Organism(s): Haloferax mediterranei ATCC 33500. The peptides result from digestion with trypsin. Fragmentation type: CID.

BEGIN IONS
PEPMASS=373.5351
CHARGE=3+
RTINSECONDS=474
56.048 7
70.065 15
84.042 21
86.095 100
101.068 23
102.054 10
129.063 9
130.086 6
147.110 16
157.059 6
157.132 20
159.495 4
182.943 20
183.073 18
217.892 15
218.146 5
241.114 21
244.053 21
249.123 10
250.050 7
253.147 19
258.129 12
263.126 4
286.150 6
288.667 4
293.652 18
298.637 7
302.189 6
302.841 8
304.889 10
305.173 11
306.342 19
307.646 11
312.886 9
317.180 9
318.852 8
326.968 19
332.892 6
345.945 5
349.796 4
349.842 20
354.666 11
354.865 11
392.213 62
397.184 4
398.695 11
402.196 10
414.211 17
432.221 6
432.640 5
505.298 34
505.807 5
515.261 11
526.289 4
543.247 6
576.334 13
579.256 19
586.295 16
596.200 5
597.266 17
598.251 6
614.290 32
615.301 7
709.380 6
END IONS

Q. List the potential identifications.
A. EREQALSSAK
Match confidence: fairly high, 90%
Also possible: none close

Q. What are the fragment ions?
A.
86.095 imm(L/I)
102.054 a1
130.086 y1-NH3
147.110 y1
218.146 y2
253.147 y5²⁺
263.126 b4-H2O²⁺
286.150 b2
288.667 y6²⁺
298.637 b5-H2O²⁺
307.646 b5²⁺
392.213 y4
397.184 b3-H2O
398.695 b7-H2O²⁺
414.211 int REQ
505.298 y5
543.247 b4
576.334 y6
586.295 a5
597.266 b5-NH3
614.290 b5